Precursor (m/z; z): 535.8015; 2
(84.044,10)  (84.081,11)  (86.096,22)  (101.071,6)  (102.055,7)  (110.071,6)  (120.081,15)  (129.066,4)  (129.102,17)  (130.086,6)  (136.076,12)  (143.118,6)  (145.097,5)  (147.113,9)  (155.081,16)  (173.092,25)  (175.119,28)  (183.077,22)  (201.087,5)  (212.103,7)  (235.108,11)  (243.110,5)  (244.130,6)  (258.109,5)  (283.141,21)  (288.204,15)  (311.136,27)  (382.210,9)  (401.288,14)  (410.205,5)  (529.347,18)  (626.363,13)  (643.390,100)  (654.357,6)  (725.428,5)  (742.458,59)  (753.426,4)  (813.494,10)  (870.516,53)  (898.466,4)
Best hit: EAGAVNQLIR - 99%
Modified residues: none; Chemical formula: C45H79N15O15; Calculated monoisotopic mass: 1069.5880 Da; Bond coverage: 8 of 9; Protein's organism: Pisum sativum; Measured neutral mass: 1069.588 Da
Peaks accounted for:
m/z 84.044: Imm-E-H2O
m/z 86.096: Imm-L/I
m/z 101.071: Imm-Q
m/z 102.055: a1
m/z 129.066: int(AG)
m/z 173.092: a2
m/z 175.119: y1
m/z 183.077: b2-H2O
m/z 201.087: b2
m/z 243.110: int(NQ)
m/z 258.109: b3
m/z 288.204: y2
m/z 311.136: b4-H2O
m/z 401.288: y3
m/z 410.205: b5-H2O
m/z 529.347: y4
m/z 626.363: y5-NH3
m/z 643.390: y5
m/z 725.428: y6-NH3
m/z 742.458: y6
m/z 813.494: y7
m/z 870.516: y8

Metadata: This sample is of Lathyrus oleraceus origin. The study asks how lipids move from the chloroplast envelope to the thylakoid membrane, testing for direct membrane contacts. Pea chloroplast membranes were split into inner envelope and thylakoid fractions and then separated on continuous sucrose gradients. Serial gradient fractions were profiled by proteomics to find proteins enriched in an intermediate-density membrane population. Sample details: material: chloroplast membrane fraction; extract: sucrose gradient membrane fraction, in-gel tryptic digest. For digestion, trypsin was used. MS used: Orbitrap Eclipse.